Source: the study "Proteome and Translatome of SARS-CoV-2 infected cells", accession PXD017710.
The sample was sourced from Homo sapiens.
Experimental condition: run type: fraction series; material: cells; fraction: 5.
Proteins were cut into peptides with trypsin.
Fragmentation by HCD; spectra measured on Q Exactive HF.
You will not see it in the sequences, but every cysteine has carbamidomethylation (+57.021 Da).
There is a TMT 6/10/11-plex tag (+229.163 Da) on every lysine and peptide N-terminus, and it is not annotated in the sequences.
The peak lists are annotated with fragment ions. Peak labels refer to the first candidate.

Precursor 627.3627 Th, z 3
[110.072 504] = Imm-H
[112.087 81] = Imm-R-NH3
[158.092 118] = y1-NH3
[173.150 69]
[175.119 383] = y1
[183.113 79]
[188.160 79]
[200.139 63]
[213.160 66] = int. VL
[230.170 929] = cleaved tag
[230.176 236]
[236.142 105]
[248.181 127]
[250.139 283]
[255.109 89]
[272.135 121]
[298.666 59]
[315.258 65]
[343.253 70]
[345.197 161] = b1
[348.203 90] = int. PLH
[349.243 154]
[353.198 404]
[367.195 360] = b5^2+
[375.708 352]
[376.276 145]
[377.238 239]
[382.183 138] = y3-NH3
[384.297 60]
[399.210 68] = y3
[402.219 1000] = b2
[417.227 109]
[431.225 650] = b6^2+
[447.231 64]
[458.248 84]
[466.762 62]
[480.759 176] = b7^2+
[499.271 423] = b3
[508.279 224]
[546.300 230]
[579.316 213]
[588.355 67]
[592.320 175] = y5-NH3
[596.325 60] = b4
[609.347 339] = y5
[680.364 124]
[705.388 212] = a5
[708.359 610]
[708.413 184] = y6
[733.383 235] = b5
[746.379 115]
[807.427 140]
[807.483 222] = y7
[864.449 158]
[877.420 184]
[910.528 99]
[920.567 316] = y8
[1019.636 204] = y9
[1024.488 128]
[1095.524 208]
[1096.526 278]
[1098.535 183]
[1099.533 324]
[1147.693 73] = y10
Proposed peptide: DGPPHQVLVVPLHSR (0.99)
Formula: C82[13C]4H139N24[15N]O22
Error: +1.7 ppm
Source protein: Pre-rRNA-processing protein TSR1 homolog (TSR1, Q2NL82)
Position in protein: 79-93
Precursor neutral mass: 1879.066 Da
Another precursor seems to contribute: FMAEVGTNR (2+, m/z 627.33): 447.231 y4, 508.279 b2, 546.300 y5, 579.316 b3, 708.359 b4, 746.379 y7, 807.427 b5, 864.449 b6, 877.420 y8